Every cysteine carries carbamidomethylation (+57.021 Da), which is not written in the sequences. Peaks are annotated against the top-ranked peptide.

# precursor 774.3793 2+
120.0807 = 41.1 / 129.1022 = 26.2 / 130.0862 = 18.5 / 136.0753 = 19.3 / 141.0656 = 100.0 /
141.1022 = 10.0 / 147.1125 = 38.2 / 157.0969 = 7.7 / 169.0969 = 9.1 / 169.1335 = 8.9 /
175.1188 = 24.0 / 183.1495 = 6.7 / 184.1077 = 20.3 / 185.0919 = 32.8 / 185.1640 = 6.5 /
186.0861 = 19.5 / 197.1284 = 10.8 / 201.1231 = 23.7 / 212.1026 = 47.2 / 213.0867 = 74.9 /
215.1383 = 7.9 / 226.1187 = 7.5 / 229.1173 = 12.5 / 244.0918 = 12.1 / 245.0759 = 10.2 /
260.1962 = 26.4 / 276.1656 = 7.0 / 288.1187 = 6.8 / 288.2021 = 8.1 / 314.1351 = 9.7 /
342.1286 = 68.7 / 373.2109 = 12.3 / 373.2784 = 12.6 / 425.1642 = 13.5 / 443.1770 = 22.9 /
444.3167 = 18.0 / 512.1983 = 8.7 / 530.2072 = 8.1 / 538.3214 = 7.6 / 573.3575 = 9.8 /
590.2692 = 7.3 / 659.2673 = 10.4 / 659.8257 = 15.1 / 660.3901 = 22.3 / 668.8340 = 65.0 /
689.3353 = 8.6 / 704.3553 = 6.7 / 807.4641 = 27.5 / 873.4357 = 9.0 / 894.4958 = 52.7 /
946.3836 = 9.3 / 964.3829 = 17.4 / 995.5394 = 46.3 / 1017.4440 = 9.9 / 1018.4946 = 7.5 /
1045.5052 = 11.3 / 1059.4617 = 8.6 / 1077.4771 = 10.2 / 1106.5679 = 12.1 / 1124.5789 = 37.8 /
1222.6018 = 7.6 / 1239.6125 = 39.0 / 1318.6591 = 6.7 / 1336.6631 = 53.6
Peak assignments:
  147.1125 y1 +K
  260.1962 y2 +L
  373.2784 y3 +L
  444.3167 y4 +A
  573.3575 y5 +E
  660.3901 y6 +S
  807.4641 y7 +F
  894.4958 y8 +S
  995.5394 y9 +T
  1124.5789 y10 +E
  1239.6125 y11 +D
  1336.6631 y12 +P
  668.8340 y12²⁺
  704.3553 y13²⁺ +A
  141.0656 b1 +[+43.0058]-P
  212.1026 b2 +A
  129.1022 y1-H2O
  130.0862 y1-NH3
  1106.5679 y10-H2O
  1318.6591 y12-H2O
  659.8257 y12-H2O²⁺
  184.1077 a2
  141.1022 AP-CO internal
  169.0969 AP internal
  185.0919 PD-CO internal
  213.0867 PD internal
  245.0759 DE internal
  288.1187 SEA internal
  342.1286 PDE internal
  443.1770 PDET internal
  530.2072 PDETS internal
  120.0807 immonium F
Assignment: [+43.0058]-PAPDETSFSEALLK (almost certain, 99%)
Mods: carbamylation on the N-terminus | Elemental formula: C68H106N16O25 | Mass error: -4.8 ppm | Source protein: Interleukin enhancer-binding factor 2 (ILF2, Q12905) | Taxon: Homo sapiens

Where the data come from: The sample was taken from Homo sapiens. The sample: run type: fraction series; strain: HEK293; material: cells; dose: 250 µg peptide; fraction: 01. Enzyme: trypsin. Fragmentation used: HCD.